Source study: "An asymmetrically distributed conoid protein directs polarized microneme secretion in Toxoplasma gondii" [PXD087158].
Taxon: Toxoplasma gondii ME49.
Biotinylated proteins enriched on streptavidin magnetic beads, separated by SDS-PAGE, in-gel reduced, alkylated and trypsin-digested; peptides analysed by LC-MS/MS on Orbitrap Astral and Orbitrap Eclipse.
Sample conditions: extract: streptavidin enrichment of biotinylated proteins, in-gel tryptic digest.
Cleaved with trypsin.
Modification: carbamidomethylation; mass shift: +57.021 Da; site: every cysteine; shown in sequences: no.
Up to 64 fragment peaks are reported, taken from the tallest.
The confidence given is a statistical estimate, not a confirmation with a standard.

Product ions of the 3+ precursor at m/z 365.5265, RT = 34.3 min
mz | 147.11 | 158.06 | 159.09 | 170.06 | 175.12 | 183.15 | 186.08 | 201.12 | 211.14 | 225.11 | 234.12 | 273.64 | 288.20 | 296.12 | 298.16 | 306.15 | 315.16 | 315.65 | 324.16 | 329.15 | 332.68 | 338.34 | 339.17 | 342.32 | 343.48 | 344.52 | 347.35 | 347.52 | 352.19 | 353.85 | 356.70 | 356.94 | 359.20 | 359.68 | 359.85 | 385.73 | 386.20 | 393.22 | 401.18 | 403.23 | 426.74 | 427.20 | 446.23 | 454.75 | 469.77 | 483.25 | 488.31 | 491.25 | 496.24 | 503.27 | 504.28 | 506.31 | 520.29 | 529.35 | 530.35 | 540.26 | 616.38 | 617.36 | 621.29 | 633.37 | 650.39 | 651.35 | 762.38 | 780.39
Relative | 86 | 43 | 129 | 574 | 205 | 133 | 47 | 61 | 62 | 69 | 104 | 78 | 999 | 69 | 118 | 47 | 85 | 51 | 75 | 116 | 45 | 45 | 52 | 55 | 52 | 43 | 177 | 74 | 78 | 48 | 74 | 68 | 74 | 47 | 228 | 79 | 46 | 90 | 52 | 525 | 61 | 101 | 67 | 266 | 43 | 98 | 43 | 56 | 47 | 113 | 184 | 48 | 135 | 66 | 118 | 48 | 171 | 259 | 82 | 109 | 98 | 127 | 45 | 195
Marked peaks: 175.12 y(1) +R, 288.20 y(2) +L, 403.23 y(3) +D, 504.28 y(4) +T, 651.35 y(5) +F, 780.39 y(6) +E, 454.75 y(7)++ +K, 386.20 y(3)-NH3, 762.38 y(6)-H2O, 446.23 y(7)-NH3++, 298.16 b(2)-NH3, 427.20 b(3)-NH3, 359.85 parent-NH3+++, 159.09 imm(W)
ID: WKEFTDLR
Est. probability: 99%
Theoretical neutral mass: 1093.5556 Da; Precursor mass error: +1.8 ppm; Explained intensity: 42%; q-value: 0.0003; Source protein: Carbamoylphosphate synthetase (TGME49_215260, S8EZC1); Position in protein: 1259-1266; Taxon: Toxoplasma gondii; Precursor neutral mass: 1093.558 Da; Order not fixed by the main ion series: none